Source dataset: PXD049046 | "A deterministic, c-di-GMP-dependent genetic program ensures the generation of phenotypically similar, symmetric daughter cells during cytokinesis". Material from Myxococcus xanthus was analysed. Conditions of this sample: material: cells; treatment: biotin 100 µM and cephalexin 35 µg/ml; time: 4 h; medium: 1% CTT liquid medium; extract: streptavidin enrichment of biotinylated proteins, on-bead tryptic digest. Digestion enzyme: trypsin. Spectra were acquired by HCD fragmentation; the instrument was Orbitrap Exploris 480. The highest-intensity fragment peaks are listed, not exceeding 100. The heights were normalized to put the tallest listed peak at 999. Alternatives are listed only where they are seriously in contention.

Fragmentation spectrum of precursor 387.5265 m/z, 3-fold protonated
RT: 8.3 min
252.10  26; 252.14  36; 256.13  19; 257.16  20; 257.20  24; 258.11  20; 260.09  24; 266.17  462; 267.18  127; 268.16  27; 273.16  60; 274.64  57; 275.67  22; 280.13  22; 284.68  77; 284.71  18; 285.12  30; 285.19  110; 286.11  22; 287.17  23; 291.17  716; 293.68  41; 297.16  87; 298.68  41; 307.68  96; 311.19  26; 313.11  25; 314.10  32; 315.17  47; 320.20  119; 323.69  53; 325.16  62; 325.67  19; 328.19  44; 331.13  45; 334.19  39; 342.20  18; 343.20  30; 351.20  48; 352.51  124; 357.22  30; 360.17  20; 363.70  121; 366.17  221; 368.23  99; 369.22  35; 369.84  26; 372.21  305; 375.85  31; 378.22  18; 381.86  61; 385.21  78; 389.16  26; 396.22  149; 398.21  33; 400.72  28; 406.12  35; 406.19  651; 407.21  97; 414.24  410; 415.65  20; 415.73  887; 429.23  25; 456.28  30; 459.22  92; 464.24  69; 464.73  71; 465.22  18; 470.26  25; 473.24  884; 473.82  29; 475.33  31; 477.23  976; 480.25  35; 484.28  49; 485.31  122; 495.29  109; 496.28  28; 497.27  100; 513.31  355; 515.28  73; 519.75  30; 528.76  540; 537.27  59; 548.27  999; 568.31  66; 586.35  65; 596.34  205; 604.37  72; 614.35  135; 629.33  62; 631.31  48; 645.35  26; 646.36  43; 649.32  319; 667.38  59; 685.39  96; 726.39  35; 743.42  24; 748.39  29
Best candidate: SQDSPDSLRR, probability 99%
Error: -0.4 ppm | Share of listed intensity explained: 30% | Backbone bonds with an ion: 6 of 9 | Measured neutral mass: 1159.558 Da | Order not fixed by the main ion series: S7-R10
Interpreted peaks: 266.17 y4^2+, 646.36 y5, 323.69 y5^2+, 743.42 y6, 372.21 y6^2+, 415.73 y7^2+, 473.24 y8^2+, 537.27 y9^2+, 331.13 b3, 629.33 y5-NH3, 726.39 y6-NH3, 363.70 y6-NH3^2+, 464.24 y8-H2O^2+, 464.73 y8-NH3^2+, 528.76 y9-NH3^2+, 313.11 b3-H2O, 314.10 b3-NH3
Probable second peptide in the scan: GKVEVTAADGSK, 3+, precursor 387.87. Ions: 285.19 b3, 291.17 y3, 406.19 y4, 414.24 b4, 477.23 y5, 513.31 b5, 548.27 y6, 614.35 b6, 649.32 y7, 685.39 b7